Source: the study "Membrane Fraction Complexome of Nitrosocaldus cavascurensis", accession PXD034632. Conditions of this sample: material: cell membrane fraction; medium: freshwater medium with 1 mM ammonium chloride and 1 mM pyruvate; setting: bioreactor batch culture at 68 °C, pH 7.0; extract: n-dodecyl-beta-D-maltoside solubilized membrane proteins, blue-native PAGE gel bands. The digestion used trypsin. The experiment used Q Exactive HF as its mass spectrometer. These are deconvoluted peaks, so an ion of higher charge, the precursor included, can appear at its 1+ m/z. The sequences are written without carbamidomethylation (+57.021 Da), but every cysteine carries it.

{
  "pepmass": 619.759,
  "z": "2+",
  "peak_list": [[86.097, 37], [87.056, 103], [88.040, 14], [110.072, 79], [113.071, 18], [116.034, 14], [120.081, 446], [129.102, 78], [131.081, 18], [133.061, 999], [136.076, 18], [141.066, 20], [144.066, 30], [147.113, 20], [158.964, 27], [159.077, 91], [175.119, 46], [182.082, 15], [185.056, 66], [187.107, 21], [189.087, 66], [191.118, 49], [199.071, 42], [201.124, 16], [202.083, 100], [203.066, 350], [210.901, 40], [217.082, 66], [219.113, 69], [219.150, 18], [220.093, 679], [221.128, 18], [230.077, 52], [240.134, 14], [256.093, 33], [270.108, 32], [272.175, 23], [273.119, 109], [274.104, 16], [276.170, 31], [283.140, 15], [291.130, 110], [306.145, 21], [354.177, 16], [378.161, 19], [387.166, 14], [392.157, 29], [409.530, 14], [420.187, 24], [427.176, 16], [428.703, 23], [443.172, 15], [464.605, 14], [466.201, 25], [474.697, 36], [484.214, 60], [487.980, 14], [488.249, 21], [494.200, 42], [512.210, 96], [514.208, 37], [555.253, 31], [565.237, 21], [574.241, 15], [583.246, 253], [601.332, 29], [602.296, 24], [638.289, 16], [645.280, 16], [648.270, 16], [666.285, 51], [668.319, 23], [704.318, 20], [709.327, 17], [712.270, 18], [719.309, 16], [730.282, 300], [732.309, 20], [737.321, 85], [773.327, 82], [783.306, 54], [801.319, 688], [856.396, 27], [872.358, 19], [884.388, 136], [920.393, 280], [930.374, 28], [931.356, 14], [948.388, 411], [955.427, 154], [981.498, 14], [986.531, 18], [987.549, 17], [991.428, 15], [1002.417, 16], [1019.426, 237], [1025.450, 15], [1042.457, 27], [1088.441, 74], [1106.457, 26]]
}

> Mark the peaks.
N immonium	87.056
a(1)	88.040
H immonium	110.072
y(1)-NH3	116.034
F immonium	120.081
int AS-CO	131.081
y(1)	133.061
int AS-H2O	141.066
int AS	159.077
a(2)	189.087
int AF-CO	191.118
b(2)-H2O	199.071
y(2)-H2O	202.083
y(2)-NH3	203.066
b(2)	217.082
int AF	219.113
y(2)	220.093
b(3)-H2O	270.108
y(3)-H2O	273.119
y(3)-NH3	274.104
y(3)	291.130
int FAS	306.145
b(8)-H2O^2+	392.157
y(4)-H2O	420.187
int HAM(+15.99)A	427.176
int SHAM(+15.99)	443.172
b(9)^2+	474.697
a(5)	484.214
b(5)-H2O	494.200
b(5)	512.210
a(6)	555.253
b(6)-H2O	565.237
b(6)	583.246
b(7)-CH4SO	666.285
b(7)-H2O	712.270
b(7)	730.282
b(8)-CH4SO	737.321
a(8)	773.327
b(8)-H2O	783.306
b(8)	801.319
b(9)-CH4SO	884.388
a(9)	920.393
b(9)-H2O	930.374
b(9)	948.388
b(10)-CH4SO	955.427
a(10)	991.428
b(10)	1019.426
b(11)-CH4SO	1042.457
b(11)-H2O	1088.441
b(11)	1106.457

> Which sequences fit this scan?
DTASHAM(+15.99)AFASN, 99%

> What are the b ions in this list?
b2, b5, b6, b7, b8, b9, b10 and b11.